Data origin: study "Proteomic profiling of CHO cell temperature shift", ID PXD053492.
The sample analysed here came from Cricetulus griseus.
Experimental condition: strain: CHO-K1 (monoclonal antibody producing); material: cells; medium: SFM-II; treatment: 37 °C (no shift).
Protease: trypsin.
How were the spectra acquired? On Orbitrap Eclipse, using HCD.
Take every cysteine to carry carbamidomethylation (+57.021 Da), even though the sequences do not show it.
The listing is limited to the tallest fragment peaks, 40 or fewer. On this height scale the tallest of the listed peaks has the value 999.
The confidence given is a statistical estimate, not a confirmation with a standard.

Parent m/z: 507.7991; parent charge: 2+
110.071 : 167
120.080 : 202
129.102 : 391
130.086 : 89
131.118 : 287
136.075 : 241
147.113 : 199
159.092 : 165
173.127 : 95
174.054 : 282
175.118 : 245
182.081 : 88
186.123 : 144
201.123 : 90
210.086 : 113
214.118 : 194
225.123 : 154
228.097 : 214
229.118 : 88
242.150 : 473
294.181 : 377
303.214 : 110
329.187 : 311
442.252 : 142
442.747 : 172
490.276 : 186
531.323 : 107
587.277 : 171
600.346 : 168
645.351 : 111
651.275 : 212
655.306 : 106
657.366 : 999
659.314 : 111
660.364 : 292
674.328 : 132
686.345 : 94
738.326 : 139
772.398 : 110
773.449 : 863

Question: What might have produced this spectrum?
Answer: LQLEIDRK
Confidence in the match: high
Next best: none

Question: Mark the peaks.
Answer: [(147.113, "y1"), (303.214, "y2"), (531.323, "y4"), (660.364, "y5"), (773.449, "y6"), (242.150, "b2"), (129.102, "y1-H2O"), (130.086, "y1-NH3"), (442.252, "y7-H2O++"), (442.747, "y7-NH3++"), (225.123, "b2-NH3")]

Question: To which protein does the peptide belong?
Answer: Nuclear migration protein nudC (Nudc, A0A061IEW1), residues 115 to 122 (shared; other genes: 1).

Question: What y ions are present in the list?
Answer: y1, y2, y4, y5 and y6.